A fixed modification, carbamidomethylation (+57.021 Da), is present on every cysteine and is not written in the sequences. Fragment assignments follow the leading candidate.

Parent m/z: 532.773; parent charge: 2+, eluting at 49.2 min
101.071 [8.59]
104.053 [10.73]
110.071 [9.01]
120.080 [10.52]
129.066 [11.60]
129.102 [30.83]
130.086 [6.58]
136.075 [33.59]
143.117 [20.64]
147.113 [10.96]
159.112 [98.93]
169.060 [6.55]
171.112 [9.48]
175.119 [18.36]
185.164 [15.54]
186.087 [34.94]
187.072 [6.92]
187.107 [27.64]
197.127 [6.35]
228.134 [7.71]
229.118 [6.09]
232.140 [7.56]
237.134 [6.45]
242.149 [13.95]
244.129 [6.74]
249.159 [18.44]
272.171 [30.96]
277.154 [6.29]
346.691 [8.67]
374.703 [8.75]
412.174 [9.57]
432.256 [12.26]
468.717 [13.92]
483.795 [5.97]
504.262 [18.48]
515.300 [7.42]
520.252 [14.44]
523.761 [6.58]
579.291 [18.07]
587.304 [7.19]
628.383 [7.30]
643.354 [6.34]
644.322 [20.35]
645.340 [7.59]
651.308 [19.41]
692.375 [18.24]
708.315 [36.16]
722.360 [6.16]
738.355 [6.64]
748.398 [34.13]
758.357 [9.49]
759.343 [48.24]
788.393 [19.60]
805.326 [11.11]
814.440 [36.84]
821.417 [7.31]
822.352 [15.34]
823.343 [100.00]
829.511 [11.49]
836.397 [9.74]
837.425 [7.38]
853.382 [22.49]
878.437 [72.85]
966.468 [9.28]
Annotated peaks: 104.053 = M immonium, 159.112 = a2, 175.119 = y1, 187.107 = b2, 232.140 = y2, 244.129 = b3, 346.691 = y6^2+, 432.256 = y4, 579.291 = y5, 692.375 = y6, 814.440 = y8-CH4SO, 821.417 = y7, 878.437 = y8
Candidate peptides:
1. SVGEIM[Oxidation]SIGR	0.99
Modified residues: oxidation on M6
Theoretical neutral mass: 1063.5332 Da
Backbone bonds with an ion: 7 of 9
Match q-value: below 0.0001
Neutral mass: 1063.531 Da

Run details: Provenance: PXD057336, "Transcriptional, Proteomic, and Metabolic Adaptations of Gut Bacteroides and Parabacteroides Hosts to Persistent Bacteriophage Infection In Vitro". Digestion was done with trypsin. Note that the data were acquired on Orbitrap Exploris 480 with HCD fragmentation.